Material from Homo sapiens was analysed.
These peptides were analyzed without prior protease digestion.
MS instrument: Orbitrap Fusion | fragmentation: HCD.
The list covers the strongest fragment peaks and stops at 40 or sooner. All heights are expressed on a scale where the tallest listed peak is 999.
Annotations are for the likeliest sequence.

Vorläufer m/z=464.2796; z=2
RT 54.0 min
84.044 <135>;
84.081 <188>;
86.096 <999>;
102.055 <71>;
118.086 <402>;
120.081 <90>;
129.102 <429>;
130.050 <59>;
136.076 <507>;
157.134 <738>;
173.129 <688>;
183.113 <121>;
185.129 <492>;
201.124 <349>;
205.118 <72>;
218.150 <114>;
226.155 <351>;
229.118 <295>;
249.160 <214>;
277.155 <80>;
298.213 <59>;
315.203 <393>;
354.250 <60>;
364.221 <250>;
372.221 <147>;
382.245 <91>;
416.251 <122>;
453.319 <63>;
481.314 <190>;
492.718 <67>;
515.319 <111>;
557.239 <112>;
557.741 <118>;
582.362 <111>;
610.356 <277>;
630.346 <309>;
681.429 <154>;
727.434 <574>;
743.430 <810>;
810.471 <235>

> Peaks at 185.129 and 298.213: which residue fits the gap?
A difference of 113.084 is observed; it matches leucine or isoleucine (L/I), residue mass 113.084.

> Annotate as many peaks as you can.
218.150 y2; 315.203 y3; 416.251 y4; 515.319 y5; 630.346 y6; 743.430 y7; 372.221 y7++; 185.129 b2; 298.213 b3; 201.124 y2-NH3; 249.160 y5-H2O++; 157.134 a2; 226.155 internal-PK; 229.118 internal-LD; 84.081 K-NH3 immonium; 86.096 L/I immonium

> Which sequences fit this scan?
ALLDVTPKA
Match confidence: 99%
Further peaks fit a co-eluting peptide: SLPKGVVEV (2+, m/z 464.28): 118.086 y1; 582.362 b6; 681.429 b7; 727.434 y7; 810.471 b8